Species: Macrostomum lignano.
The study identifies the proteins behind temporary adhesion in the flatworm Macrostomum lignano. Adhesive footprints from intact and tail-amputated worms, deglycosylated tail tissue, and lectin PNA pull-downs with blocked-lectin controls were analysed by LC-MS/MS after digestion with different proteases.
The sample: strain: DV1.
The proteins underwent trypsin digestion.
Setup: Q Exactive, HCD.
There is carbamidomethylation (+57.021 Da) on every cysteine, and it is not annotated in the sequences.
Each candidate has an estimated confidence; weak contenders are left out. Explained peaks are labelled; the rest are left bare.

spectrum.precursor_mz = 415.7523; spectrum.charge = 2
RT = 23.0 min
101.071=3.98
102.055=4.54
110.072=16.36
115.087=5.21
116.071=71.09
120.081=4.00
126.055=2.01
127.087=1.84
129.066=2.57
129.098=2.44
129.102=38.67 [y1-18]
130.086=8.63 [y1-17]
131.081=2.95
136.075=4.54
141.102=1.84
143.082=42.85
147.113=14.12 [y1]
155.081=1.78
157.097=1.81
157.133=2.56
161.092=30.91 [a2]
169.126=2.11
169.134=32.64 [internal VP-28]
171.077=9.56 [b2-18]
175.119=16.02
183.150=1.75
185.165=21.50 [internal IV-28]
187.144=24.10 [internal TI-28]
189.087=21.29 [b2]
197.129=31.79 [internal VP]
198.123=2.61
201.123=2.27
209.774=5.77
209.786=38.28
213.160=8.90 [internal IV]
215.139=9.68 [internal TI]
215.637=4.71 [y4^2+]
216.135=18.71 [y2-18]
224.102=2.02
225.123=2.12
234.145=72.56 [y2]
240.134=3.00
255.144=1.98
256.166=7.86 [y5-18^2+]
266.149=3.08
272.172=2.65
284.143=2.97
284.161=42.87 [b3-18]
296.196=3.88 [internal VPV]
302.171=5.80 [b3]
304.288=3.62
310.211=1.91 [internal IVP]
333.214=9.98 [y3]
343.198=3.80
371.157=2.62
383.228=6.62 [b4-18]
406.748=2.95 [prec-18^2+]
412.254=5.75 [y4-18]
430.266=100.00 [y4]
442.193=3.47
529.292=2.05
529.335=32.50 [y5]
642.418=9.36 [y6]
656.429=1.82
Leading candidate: STIVPVSK - 0.99
Monoisotopic mass: 829.4909 Da
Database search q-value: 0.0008
Observed mass: 829.490 Da
Residues the ladder does not order: S1-T2